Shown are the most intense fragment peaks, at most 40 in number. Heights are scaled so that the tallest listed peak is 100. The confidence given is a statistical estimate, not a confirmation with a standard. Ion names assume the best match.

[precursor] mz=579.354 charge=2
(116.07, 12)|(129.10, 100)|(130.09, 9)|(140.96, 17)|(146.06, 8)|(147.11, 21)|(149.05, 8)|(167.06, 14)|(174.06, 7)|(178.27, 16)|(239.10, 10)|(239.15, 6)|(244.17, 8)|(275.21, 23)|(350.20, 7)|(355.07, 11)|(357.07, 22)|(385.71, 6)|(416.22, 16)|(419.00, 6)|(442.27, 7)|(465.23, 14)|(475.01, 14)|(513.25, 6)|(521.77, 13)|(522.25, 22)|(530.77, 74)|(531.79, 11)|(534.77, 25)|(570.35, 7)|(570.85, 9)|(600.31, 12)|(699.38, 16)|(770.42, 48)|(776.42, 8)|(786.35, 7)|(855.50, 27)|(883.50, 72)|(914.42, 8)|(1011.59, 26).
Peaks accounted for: 147.11 y1, 275.21 y2, 600.31 b5, 699.38 b6, 350.20 b6 2+, 770.42 b7, 385.71 b7 2+, 883.50 b8, 1011.59 b9, 129.10 y1-H2O, 130.09 y1-NH3, 442.27 y8-NH3 2+, 855.50 a8, 570.35 precursor-H2O 2+, 570.85 precursor-NH3 2+
Possible identities:
1) RTNEVVAIKK 0.99
Monoisotopic mass: 1156.6928 Da
Explained intensity: 52%
Backbone bonds with an ion: 5 of 9
Protein match: Serine/threonine-protein kinase TAO1 (TAOK1, Q7L7X3)
Residues: 49-58
Neutral mass: 1156.693 Da

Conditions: Sample species: Homo sapiens. Experimental condition: clinical group: acute myeloid leukemia; extract: HLA-bound peptides (immunoprecipitation). Digestion enzyme: none used. Fragmentation type: HCD.